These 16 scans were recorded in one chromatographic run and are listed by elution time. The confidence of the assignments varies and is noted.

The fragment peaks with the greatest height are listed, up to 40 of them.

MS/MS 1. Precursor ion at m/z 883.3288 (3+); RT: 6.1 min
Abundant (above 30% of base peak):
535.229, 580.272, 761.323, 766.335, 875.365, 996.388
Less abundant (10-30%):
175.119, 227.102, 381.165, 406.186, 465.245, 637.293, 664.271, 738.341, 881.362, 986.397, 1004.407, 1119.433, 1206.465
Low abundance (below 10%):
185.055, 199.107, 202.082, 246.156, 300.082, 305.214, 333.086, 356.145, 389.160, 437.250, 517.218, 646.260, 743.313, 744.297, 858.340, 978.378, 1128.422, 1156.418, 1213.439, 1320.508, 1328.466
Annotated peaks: y6 (761.32), b6 (996.39), b2 (580.27), b4 (766.34), y4 (535.23), y7 (875.37), y3 (406.19), b1 (465.25), b5 (881.36), b3 (637.29), y8 (1004.41), y9 (1119.43), y1 (175.12), y5 (664.27), y10 (1206.47), y6²⁺ (381.17), int. PE (227.10), y8-H2O (986.40), a4 (738.34), int. PEE (356.15), y2 (246.16), y7-NH3 (858.34), b7 (1156.42), y6-NH3 (744.30), b9 (1328.47), int. DC[Carbamidomethyl]G (333.09), a7 (1128.42), y11 (1320.51), y4-H2O (517.22), y5-H2O (646.26), int. PE-CO (199.11), y3-NH3 (389.16), cleaved tag (305.21), b6-H2O (978.38), a1 (437.25), int. NS (202.08), y6-H2O (743.31), b8 (1213.44)
Potential peptides:
- [TMTpro]-C[Carbamidomethyl]DGEDDC[Carbamidomethyl]GDNSDENPEEC[Carbamidomethyl]AR (near certain, 99%)
Mods: a TMTpro tag on the N-terminus, carbamidomethylation on C1, carbamidomethylation on C7 and carbamidomethylation on C18; Matched intensity: 98%; Protein's organism: Homo sapiens; Observed mass: 2646.965 Da

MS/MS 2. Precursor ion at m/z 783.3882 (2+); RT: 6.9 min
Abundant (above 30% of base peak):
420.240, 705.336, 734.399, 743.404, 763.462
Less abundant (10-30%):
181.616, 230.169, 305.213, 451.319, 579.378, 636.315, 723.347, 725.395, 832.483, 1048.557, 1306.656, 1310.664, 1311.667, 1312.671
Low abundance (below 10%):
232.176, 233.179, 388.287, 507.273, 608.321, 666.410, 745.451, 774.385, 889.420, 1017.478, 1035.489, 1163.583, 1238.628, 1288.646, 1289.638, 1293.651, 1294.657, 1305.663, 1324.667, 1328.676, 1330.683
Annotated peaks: p-H3PO4²⁺ (734.40), y4 (763.46), b4-H3PO4 (705.34), b1 (420.24), y1 (451.32), b3 (636.32), cleaved tag (305.21), y7-H3PO4 (1048.56), y5-H3PO4 (832.48), y2 (579.38), b7-H3PO4 (1017.48), b2 (507.27), y3 (666.41), b6-H3PO4 (889.42), y4-H2O (745.45), a3 (608.32), p-H2O²⁺ (774.39)
Potential peptides:
- [TMTpro]-DSES[Phospho]PSQK[TMTpro] (near certain, 99%)
Mods: a TMTpro tag on the N-terminus, phosphorylation on S4 and a TMTpro tag on K8; Matched intensity: 59%; Protein's organism: Homo sapiens; Observed mass: 1564.762 Da

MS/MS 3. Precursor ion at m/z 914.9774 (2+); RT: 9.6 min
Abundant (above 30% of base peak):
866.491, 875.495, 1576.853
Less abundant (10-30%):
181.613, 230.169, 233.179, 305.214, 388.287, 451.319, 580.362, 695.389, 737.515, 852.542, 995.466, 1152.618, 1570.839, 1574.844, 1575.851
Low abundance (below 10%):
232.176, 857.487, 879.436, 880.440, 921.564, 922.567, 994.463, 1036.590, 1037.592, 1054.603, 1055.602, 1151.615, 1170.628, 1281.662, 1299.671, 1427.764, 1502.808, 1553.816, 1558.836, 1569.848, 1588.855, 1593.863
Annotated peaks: cleaved tag (305.21), y2 (580.36), b2 (852.54), b1 (737.52), y1 (451.32), y3 (695.39), y5-H3PO4 isotope (880.44), y5-H3PO4 (879.44), b4-H3PO4 (1036.59), b5-H3PO4 (1151.62), y6-H3PO4 (994.46), b3-H3PO4 (921.56)
Potential peptides:
- [TMTpro]-K[TMTpro]DS[Phospho]DDEK[TMTpro] (near certain, 99%)
Mods: a TMTpro tag on the N-terminus, a TMTpro tag on K1, phosphorylation on S3 and a TMTpro tag on K7; Matched intensity: 24%; Protein's organism: Homo sapiens; Observed mass: 1827.940 Da

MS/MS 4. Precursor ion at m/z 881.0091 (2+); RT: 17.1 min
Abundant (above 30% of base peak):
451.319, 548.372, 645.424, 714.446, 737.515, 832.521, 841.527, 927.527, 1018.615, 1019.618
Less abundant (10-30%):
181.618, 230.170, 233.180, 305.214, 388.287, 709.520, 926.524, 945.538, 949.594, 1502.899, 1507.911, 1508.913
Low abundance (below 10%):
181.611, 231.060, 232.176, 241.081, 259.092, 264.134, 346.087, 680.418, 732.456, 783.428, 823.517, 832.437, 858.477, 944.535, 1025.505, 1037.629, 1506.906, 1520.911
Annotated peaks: b1 (737.52), y3 (645.42), y1 (451.32), y2 (548.37), y4-H3PO4 (714.45), b4-H3PO4 (1018.62), cleaved tag (305.21), b3 (949.59), a1 (709.52), y6-H3PO4 (926.52)
Potential peptides:
- [TMTpro]-K[TMTpro]PDS[Phospho]PPK[TMTpro] (near certain, 99%)
Mods: a TMTpro tag on the N-terminus, a TMTpro tag on K1, phosphorylation on S4 and a TMTpro tag on K7; Matched intensity: 47%; Protein's organism: Homo sapiens; Observed mass: 1760.004 Da

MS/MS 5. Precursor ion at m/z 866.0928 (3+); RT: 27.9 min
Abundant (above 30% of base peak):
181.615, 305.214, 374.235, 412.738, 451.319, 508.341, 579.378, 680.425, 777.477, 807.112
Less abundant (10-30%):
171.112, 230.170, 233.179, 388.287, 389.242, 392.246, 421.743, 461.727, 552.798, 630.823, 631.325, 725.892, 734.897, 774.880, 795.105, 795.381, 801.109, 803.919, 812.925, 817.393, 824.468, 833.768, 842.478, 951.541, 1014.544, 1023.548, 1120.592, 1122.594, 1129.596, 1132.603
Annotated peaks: y5 (777.48), y2 (508.34), y3 (579.38), cleaved tag (305.21), y4 (680.43), y1 (451.32), b5-H2O²⁺ (461.73), b1 (392.25), y7 (951.54), b5-H3PO4²⁺ (421.74), b8-H2O²⁺ isotope (631.33), b5-H3PO4 (842.48), y5²⁺ (389.24), b8-H2O²⁺ (630.82)
Potential peptides:
- [TMTpro]-SPQRS[Phospho]PLQS[Phospho]AESSPTAGK[TMTpro] (toss-up, 45%)
- [TMTpro]-S[Phospho]PQRS[Phospho]PLQSAESSPTAGK[TMTpro] (long shot, 30%)
- [TMTpro]-SPQRS[Phospho]PLQSAESS[Phospho]PTAGK[TMTpro] (long shot, 5%)
- [TMTpro]-S[Phospho]PQRSPLQS[Phospho]AESSPTAGK[TMTpro] (long shot, 5%)
The doubt is over which residue is modified.
Protein's organism: Homo sapiens; Observed mass: 2595.257 Da

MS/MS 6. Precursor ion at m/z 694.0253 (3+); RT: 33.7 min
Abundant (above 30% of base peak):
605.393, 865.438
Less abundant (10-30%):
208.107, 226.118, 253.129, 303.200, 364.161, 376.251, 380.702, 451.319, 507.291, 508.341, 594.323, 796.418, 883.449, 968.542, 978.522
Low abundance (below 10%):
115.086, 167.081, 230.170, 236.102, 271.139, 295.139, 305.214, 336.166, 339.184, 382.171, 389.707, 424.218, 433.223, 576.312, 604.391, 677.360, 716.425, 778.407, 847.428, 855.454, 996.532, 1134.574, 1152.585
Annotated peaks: y3 (605.39), b6-H2O (865.44), b6 (883.45), y2 (508.34), y3²⁺ (303.20), b7-H2O (978.52), b2 (507.29), y1 (451.32), int. PQ (226.12), a7 (968.54), b5 (796.42), b1 (376.25), b3 (594.32), y4-NH3 (716.43), b7 (996.53), b5-H2O (778.41), b4-H2O (677.36), a6 (855.45), b9-H3PO4 (1152.59), cleaved tag (305.21), b3-H2O (576.31)
Potential peptides:
- [TMTpro]-AMSTTSISS[Phospho]PQPGK[TMTpro] (likely, 80%)
- [TMTpro]-AMSTTSIS[Phospho]SPQPGK[TMTpro] (long shot, 15%)
The doubt is over which residue is modified.
Protein's organism: Homo sapiens; Observed mass: 2079.054 Da

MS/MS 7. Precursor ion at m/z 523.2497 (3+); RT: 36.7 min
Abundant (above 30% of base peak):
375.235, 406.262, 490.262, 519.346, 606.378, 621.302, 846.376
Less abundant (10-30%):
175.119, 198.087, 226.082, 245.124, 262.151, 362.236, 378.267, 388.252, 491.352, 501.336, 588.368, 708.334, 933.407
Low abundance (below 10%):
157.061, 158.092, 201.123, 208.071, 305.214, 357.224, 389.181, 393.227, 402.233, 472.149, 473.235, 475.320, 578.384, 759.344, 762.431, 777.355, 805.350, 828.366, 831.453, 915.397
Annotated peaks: b1 (406.26), y4 (490.26), b2 (519.35), y3 (375.24), b3 (606.38), y5 (621.30), y1 (175.12), y2 (262.15), b3-H2O (588.37), y6 (708.33), a2 (491.35), y2-NH3 (245.12), b2-H2O (501.34), a1 (378.27), y7-H3PO4 (777.36), cleaved tag (305.21), b5-H3PO4 (762.43), a3 (578.38), int. LS (201.12), y1-NH3 (158.09), y3-H2O (357.22), y4-NH3 (473.24), y7-H3PO4²⁺ (389.18)
Potential peptides:
- [TMTpro]-TLSSS[Phospho]SMDLSR (likely, 80%)
- [TMTpro]-TLSS[Phospho]SSMDLSR (long shot, 15%)
The doubt is over which residue is modified.
Protein's organism: Homo sapiens; Observed mass: 1566.727 Da

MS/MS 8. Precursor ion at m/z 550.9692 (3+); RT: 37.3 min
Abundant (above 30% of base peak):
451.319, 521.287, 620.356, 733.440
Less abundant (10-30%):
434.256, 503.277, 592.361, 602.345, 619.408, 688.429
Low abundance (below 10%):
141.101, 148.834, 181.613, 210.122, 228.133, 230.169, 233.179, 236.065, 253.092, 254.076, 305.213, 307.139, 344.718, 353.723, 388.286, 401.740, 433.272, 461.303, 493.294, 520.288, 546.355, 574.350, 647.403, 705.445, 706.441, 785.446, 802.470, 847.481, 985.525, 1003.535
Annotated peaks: y1 (451.32), b3 (620.36), b2 (521.29), b4 (733.44), a3 (592.36), b1 (434.26), b3-H2O (602.35), y3-H3PO4 (619.41), b2-H2O (503.28), int. LN (228.13), y4-H3PO4²⁺ (353.72), cleaved tag (305.21), b5 (847.48), b7-H3PO4 (1003.54), y4-H3PO4 (706.44), a2 (493.29), a4 (705.45)
Potential peptides:
- [TMTpro]-ESVLNSS[Phospho]VK[TMTpro] (very likely, 90%)
- [TMTpro]-ESVLNS[Phospho]SVK[TMTpro] (long shot, 10%)
The doubt is over which residue is modified.
Mods: a TMTpro tag on the N-terminus, phosphorylation on S7 and a TMTpro tag on K9; Matched intensity: 79%; Protein's organism: Homo sapiens; Observed mass: 1649.886 Da

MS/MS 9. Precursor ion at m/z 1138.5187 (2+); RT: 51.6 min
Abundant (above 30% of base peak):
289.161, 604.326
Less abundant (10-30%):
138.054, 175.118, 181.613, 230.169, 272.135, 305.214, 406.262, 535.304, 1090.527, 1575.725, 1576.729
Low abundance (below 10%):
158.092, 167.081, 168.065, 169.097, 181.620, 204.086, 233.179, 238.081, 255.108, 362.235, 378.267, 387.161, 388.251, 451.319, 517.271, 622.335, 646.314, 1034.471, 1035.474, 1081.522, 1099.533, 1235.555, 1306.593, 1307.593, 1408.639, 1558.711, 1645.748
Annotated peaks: y2 (289.16), b3-H2O (604.33), y2-NH3 (272.14), y1 (175.12), b1 (406.26), cleaved tag (305.21), b2 (535.30), y4 (517.27), y5 (646.31), a1 (378.27), b3 (622.34), y9 (1034.47), y1-NH3 (158.09), int. PA (169.10), y3-NH3 (387.16)
Potential peptides:
- [TMTpro]-TESPAT[Phospho]AAETASEELDNR (toss-up, 50%)
- [TMTpro]-TES[Phospho]PATAAETASEELDNR (long shot, 35%)
The doubt is over which residue is modified.
Protein's organism: Homo sapiens; Observed mass: 2275.023 Da

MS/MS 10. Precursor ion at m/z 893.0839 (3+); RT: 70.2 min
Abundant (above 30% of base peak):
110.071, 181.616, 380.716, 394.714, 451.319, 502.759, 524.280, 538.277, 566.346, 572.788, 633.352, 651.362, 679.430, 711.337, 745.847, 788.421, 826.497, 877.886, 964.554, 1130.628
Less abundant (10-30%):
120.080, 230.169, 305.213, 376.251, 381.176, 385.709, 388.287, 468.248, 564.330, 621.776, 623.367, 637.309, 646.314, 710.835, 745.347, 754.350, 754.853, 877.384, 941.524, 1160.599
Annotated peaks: b4 (651.36), b7-H3PO4²⁺ (502.76), y1 (451.32), b5²⁺ (394.71), y2 (566.35), Imm-H (110.07), b8-H3PO4²⁺ (538.28), y3 (679.43), y4 (826.50), b5 (788.42), b4-H2O (633.35), b11-H3PO4²⁺ isotope (711.34), y5 (941.52), b10-H3PO4²⁺ (646.31), b5-H2O²⁺ (385.71), b12-H3PO4²⁺ isotope (754.85), b11-H3PO4²⁺ (710.84), b3 (564.33), cleaved tag (305.21), Imm-F (120.08), b6²⁺ (468.25), b1 (376.25), b9-H2O²⁺ (621.78), b12-H3PO4²⁺ (754.35), b14-H3PO4²⁺ (877.38), a4 (623.37)
Potential peptides:
- [TMTpro]-ATSSHFS[Phospho]ASEESMDFLDK[TMTpro] (near certain, 99%)
Mods: a TMTpro tag on the N-terminus, phosphorylation on S7 and a TMTpro tag on K18; Matched intensity: 71%; Protein's organism: Homo sapiens; Observed mass: 2676.230 Da

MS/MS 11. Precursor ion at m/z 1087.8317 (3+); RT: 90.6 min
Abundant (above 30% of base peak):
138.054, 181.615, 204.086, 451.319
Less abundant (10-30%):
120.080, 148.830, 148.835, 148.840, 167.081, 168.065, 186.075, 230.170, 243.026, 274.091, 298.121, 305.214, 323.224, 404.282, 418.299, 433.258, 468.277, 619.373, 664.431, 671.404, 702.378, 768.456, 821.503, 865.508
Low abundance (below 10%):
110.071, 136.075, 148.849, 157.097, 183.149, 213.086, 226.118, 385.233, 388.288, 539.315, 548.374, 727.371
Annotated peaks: y1 (451.32), cleaved tag (305.21), Imm-F (120.08), b1 (404.28), y5 (821.50)
Potential peptides:
- [TMTpro]-VEEES[Phospho]TGDPFGFDSDDESLPVSSK[TMTpro] (long shot, 35%)
- [TMTpro]-VEEEST[Phospho]GDPFGFDSDDESLPVSSK[TMTpro] (long shot, 10%)
- [TMTpro]-VEEESTGDPFGFDSDDES[Phospho]LPVSSK[TMTpro] (long shot, 5%)
The doubt is over which residue is modified.
Observed mass: 3260.473 Da

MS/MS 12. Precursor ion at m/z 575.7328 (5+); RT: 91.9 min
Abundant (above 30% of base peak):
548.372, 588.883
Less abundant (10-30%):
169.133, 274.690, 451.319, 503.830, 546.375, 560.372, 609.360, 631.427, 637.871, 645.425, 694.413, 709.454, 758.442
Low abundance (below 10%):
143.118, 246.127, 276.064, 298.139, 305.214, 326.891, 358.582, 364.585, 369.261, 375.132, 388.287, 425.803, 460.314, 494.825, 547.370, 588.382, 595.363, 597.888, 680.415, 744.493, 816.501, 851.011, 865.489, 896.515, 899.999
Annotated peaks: y2 (548.37), b6-H3PO4²⁺ (588.88), b6²⁺ (637.87), b4-H3PO4²⁺ (503.83), b7-H3PO4²⁺ (645.43), b8-H3PO4²⁺ (709.45), b7²⁺ (694.41), b5-H3PO4²⁺ (560.37), b8²⁺ (758.44), y1 (451.32), y2²⁺ (274.69), b5²⁺ (609.36), int. DC[Carbamidomethyl] (276.06), b10-H3PO4²⁺ (816.50), b3-H3PO4²⁺ (460.31), y4 (744.49), b10²⁺ (865.49), b1²⁺ (369.26), b2²⁺ (425.80), int. VDC[Carbamidomethyl] (375.13), cleaved tag (305.21), b11-H3PO4²⁺ (896.52)
Potential peptides:
- [TMTpro]-K[TMTpro]LS[Phospho]SIGIQVDC[Carbamidomethyl]IQPVPK[TMTpro] (very likely, 90%)
- [TMTpro]-K[TMTpro]LSS[Phospho]IGIQVDC[Carbamidomethyl]IQPVPK[TMTpro] (long shot, 10%)
The doubt is over which residue is modified.
Mods: a TMTpro tag on the N-terminus, a TMTpro tag on K1, phosphorylation on S3, carbamidomethylation on C11 and a TMTpro tag on K17; Matched intensity: 78%; Protein's organism: Homo sapiens; Observed mass: 2873.628 Da

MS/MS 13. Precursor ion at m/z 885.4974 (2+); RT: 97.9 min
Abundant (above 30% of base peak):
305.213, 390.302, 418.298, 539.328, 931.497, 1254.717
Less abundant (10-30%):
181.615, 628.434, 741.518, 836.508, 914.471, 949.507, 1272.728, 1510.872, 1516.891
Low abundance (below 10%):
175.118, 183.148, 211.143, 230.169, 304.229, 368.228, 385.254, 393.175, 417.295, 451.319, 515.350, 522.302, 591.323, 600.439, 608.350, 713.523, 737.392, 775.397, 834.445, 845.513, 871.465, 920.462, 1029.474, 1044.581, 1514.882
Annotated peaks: b1 (418.30), y12-H3PO4 (1254.72), y5 (539.33), y9-H3PO4 (931.50), a1 (390.30), cleaved tag (305.21), b3 (628.43), b4 (741.52), p-H3PO4²⁺ (836.51), y10-H3PO4 (1044.58), y6-H3PO4 (608.35), a3 (600.44), y1 (175.12), y8-H3PO4 (834.45), y5-NH3 (522.30), int. PL (211.14), a4 (713.52), int. PL-CO (183.15), y3 (385.25), y9 (1029.47), b2 (515.35), y7-H3PO4 (737.39), y3-NH3 (368.23)
Potential peptides:
- [TMTpro]-LPLLPPES[Phospho]PGPLR (near certain, 99%)
Mods: a TMTpro tag on the N-terminus and phosphorylation on S8; Matched intensity: 78%; Protein's organism: Homo sapiens; Observed mass: 1768.980 Da

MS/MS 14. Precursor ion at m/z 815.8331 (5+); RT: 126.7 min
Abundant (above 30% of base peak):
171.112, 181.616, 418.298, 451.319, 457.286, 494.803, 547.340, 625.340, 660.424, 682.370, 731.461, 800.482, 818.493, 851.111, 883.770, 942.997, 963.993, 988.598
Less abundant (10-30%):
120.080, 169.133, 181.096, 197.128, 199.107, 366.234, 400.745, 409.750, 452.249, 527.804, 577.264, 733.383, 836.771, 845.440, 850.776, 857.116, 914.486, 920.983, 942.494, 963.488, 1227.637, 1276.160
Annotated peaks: y6 (625.34), b4 (731.46), b5-H2O (800.48), b5 (818.49), b7 (988.60), b3 (660.42), b2 (547.34), b1 (418.30), y18-H3PO4²⁺ isotope (943.00), y18-H3PO4²⁺ (942.49), int. PPSGL (452.25)
Potential peptides:
- [TMTpro]-LELASLGLGAPTPPSGLSQGPTSWLRPPPTS[Phospho]PGPQAR (toss-up, 45%)
- [TMTpro]-LELASLGLGAPTPPSGLSQGPTSWLRPPPT[Phospho]SPGPQAR (long shot, 5%)
The doubt is over which residue is modified.
Observed mass: 4074.129 Da

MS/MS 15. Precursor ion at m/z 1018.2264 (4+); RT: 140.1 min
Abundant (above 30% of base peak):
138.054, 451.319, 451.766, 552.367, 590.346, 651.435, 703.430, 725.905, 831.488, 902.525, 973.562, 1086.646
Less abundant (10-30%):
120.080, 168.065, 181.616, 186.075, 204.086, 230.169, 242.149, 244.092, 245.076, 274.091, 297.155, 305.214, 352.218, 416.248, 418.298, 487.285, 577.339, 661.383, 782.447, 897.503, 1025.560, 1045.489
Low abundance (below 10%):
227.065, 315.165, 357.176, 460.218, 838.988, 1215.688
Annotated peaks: y2 (552.37), b3 (590.35), y1 (451.32), b7 (973.56), b4 (703.43), b5 (831.49), b6 (902.53), y3 (651.44), b8 (1086.65), b1 (418.30), y5 (897.50), int. EN (244.09), cleaved tag (305.21), int. ED (245.08), int. LQ (242.15), y6 (1025.56), b9 (1215.69), int. DLQ (357.18), int. ED-H2O (227.07)
Potential peptides:
- [TMTpro]-IGDLQAAIEDEM[Oxidation]ESDENEDLINS[Phospho]LQDMVTK[TMTpro] (toss-up, 50%)
- [TMTpro]-IGDLQAAIEDEM[Oxidation]ES[Phospho]DENEDLINSLQDMVTK[TMTpro] (toss-up, 40%)
The doubt is over which residue is modified.
Protein's organism: Homo sapiens; Observed mass: 4068.876 Da

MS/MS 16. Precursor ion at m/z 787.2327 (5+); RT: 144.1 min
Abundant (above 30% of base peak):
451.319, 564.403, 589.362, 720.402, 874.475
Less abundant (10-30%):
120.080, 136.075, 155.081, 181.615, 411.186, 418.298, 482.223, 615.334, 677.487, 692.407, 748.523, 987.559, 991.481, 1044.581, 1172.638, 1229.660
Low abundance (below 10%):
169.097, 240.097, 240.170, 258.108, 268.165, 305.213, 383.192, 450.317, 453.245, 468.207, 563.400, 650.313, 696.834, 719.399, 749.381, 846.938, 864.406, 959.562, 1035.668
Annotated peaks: y1 (451.32), b5 (720.40), y2 (564.40), b4 (589.36), b7 (874.48), y3 (677.49), y4 (748.52), a5 (692.41), int. PPTD (411.19), b11 (1229.66), b10 (1172.64), Imm-Y (136.08), b8 (987.56), b1 (418.30), int. PPTDA (482.22), int. PG (155.08), b9 (1044.58), int. PAVD (383.19), int. PGLGQ (453.25), int. PGL (268.17), y7 (1035.67), cleaved tag (305.21), int. AP (169.10), a8 (959.56), int. EQ-H2O (240.10), int. EQ (258.11)
Potential peptides:
- [TMTpro]-LGGGMPGLGQGPPTDAPAVDTAEQVYISSLALLK[TMTpro] (very likely, 90%)
Mods: a TMTpro tag on the N-terminus and a TMTpro tag on K34; Matched intensity: 82%; Protein's organism: Homo sapiens; Observed mass: 3931.127 Da

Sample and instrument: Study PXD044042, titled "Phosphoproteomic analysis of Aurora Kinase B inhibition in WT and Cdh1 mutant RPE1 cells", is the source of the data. The origin of the sample is Homo sapiens. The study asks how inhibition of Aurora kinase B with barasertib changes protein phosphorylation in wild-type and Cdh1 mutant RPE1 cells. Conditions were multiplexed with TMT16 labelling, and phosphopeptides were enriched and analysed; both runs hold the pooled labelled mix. Urea lysis, reduction/alkylation, LysC/trypsin digestion, TMT16 labelling, pooling, Fe-NTA phosphopeptide enrichment, StageTip desalting; hrMS2 on Orbitrap Eclipse (flow-through fractionated by basic reverse phase for RTS-SPS-MS3). The sample: strain: RPE1; material: cells; tmt mix: wild type and Cdh1 mutant, barasertib and untreated. The peptides come from proteins digested with trypsin. How were the spectra acquired? On Orbitrap Eclipse, using HCD.